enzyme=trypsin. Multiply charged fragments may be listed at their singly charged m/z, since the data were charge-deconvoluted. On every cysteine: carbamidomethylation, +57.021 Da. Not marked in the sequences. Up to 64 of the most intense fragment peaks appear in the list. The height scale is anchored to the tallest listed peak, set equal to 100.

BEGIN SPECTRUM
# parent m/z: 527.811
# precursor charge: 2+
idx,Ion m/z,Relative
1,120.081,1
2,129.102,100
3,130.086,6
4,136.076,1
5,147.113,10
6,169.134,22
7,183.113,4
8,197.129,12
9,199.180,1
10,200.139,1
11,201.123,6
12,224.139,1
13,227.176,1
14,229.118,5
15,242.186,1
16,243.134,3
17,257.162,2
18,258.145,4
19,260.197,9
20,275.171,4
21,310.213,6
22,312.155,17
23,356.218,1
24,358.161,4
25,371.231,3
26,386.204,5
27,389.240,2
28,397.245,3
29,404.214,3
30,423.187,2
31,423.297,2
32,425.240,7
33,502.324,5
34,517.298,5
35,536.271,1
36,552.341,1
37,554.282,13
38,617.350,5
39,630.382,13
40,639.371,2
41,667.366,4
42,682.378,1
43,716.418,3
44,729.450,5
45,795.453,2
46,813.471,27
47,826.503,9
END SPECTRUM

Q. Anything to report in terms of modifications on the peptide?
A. Yes. Modification entry: acetylation on the N-terminus.

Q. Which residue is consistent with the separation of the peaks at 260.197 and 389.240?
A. A residue mass of 129.043, that of glutamate (E), matches the observed gap of 129.043.

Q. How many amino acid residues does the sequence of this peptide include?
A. Length: 9 residues.

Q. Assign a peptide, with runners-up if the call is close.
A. [Acetyl]-AKPVDLELK (prob. 98%)

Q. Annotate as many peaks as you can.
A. 129.102 = y1-H2O, 130.086 = y1-NH3, 147.113 = y1, 224.139 = b2-H2O, 242.186 = y2-H2O, 260.197 = y2, 312.155 = internal-PVD, 356.218 = internal-LEL, 358.161 = internal-DLE, 371.231 = y3-H2O, 389.240 = y3, 502.324 = y4, 536.271 = b5-NH3, 554.282 = internal-PVDLE, 617.350 = y5, 667.366 = internal-PVDLEL, 716.418 = y6, 795.453 = y7-H2O, 813.471 = y7
Probably co-isolated: LDPVLIEQK, 2+, precursor 527.81. Ions: 229.118 = b2, 275.171 = y2, 404.214 = y3, 425.240 = b4, 517.298 = y4, 630.382 = y5, 729.450 = y6, 826.503 = y7